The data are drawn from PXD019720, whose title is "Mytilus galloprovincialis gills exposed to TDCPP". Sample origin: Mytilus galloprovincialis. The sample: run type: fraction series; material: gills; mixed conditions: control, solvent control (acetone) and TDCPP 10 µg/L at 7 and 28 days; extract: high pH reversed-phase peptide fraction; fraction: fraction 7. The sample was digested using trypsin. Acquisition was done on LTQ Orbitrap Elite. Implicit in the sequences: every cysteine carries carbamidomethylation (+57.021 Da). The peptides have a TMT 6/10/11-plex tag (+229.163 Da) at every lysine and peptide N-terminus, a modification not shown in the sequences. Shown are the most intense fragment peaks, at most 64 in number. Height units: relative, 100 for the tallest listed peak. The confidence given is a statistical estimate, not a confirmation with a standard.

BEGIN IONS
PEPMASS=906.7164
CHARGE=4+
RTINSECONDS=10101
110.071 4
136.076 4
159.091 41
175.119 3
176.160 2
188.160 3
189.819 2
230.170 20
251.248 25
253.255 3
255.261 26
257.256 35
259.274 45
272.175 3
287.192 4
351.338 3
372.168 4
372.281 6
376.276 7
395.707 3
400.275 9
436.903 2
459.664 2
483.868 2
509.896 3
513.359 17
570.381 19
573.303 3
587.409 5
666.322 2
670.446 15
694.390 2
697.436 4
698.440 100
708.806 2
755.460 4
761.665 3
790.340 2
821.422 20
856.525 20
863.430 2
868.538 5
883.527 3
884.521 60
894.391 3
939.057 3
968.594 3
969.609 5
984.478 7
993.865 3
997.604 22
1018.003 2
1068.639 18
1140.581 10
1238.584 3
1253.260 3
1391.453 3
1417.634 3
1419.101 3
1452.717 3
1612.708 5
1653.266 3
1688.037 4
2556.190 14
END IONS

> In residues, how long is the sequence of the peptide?
Number of residues: 25.

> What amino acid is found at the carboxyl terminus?
Lysine, symbol K.

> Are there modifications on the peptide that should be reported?
No reportable modification.

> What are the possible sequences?
GILGQWIAPPDMEKEMNDRYPGCMK (confident, 99%)

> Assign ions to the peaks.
[(136.076, "imm. Y"), (159.091, "imm. W"), (230.170, "intact tag"), (287.192, "b1"), (372.168, "GQW internal"), (372.281, "a2"), (376.276, "y1"), (400.275, "b2"), (513.359, "b3"), (570.381, "b4"), (670.446, "a5"), (698.440, "b5"), (821.422, "y5"), (856.525, "a6"), (884.521, "b6"), (969.609, "a7"), (984.478, "y6"), (997.604, "b7"), (1068.639, "b8"), (1140.581, "y7"), (1238.584, "y8-17"), (1612.708, "y11-17")]

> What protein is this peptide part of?
phosphoenolpyruvate carboxykinase (GTP) (MGAL_10B018446, A0A8B6CG53), residues 133 to 157.

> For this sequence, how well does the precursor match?
Theory gives m/z 906.7167; the error is then -0.3 ppm.